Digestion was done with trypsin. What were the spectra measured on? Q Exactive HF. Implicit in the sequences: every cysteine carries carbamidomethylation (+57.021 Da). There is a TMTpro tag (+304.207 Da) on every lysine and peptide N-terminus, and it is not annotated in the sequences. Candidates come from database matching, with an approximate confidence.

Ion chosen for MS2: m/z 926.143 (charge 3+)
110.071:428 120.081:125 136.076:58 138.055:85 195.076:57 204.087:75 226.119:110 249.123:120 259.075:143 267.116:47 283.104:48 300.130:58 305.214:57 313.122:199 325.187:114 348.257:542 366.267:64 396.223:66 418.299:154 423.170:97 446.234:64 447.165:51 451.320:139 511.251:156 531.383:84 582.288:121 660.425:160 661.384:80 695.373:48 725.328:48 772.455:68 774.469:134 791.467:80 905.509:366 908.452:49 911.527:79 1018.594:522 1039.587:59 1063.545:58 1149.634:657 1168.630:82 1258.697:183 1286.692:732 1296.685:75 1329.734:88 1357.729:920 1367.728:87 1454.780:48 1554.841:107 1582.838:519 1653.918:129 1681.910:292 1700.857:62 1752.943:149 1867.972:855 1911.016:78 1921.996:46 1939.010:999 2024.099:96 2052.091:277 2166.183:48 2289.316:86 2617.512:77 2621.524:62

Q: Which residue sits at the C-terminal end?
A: F, that is, phenylalanine.

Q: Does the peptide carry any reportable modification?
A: Yes. On the peptide: oxidation on M21.

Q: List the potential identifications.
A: LLEMNLMHAPQVADAILGNQM(+15.99)F (99%)

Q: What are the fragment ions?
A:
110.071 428 Imm-H
120.081 125 Imm-F
136.076 58 ?
138.055 85 ?
195.076 57 ?
204.087 75 ?
226.119 110 internal PQ
249.123 120 y(2)-CH4SO
259.075 143 ?
267.116 47 ?
283.104 48 ?
300.130 58 internal GNQ
305.214 57 cleaved tag
313.122 199 y(2)
325.187 114 internal PQV
348.257 542 ?
366.267 64 ?
396.223 66 internal APQV
418.299 154 b(1)
423.170 97 y(3)-H2O
446.234 64 ?
447.165 51 internal GNQM(+15.99)
451.320 139 ?
511.251 156 internal PQVAD
531.383 84 b(2)
582.288 121 internal PQVADA
660.425 160 b(3)
661.384 80 ?
695.373 48 ?
725.328 48 y(6)
772.455 68 ?
774.469 134 ?
791.467 80 b(4)
905.509 366 b(5)
908.452 49 ?
911.527 79 ?
1018.594 522 b(6)
1039.587 59 ?
1063.545 58 ?
1149.634 657 b(7)
1168.630 82 b(19)²⁺
1258.697 183 a(8)
1286.692 732 b(8)
1296.685 75 ?
1329.734 88 a(9)
1357.729 920 b(9)
1367.728 87 ?
1454.780 48 b(10)
1554.841 107 a(11)
1582.838 519 b(11)
1653.918 129 a(12)
1681.910 292 b(12)
1700.857 62 ?
1752.943 149 b(13)
1867.972 855 b(14)
1911.016 78 a(15)
1921.996 46 b(15)-NH3
1939.010 999 b(15)
2024.099 96 a(16)
2052.091 277 b(16)
2166.183 48 ?
2289.316 86 ?
2617.512 77 ?
2621.524 62 ?

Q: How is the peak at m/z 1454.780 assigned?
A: The signal at m/z 1454.780 is annotated b(10): the first 10 residues (LLEMNLMHAP), charge 1+.